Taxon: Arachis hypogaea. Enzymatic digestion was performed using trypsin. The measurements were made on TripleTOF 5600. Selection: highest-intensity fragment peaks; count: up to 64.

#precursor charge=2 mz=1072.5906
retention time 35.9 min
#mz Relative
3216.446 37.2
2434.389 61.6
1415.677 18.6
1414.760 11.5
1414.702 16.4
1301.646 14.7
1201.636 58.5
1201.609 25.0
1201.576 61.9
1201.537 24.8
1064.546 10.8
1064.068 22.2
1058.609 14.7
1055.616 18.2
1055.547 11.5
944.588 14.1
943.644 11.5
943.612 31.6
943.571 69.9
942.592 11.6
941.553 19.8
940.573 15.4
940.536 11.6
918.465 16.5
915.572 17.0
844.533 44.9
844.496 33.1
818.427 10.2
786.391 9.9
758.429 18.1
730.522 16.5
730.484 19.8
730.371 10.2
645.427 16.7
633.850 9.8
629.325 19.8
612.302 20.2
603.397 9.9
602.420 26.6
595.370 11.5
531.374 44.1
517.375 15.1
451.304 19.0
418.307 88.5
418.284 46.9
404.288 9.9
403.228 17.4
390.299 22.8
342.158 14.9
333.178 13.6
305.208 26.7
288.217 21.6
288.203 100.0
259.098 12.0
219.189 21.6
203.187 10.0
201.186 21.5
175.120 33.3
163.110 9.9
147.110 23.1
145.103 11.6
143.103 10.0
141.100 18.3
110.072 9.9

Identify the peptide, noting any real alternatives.
(+304.21)-LLAQNVPWTSTPEDIR
Certainty: 99%

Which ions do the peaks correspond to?
288.20 y2; 943.57 b6; 1201.58 y10; 844.53 b5; 531.37 b2; 175.12 y1; 602.42 b3; 390.30 a1; 1064.07 precursor-NH3++; 612.30 y5-NH3; 629.33 y5; 730.48 b4; 403.23 y3; 918.47 y8; 1414.70 y12; 730.37 y6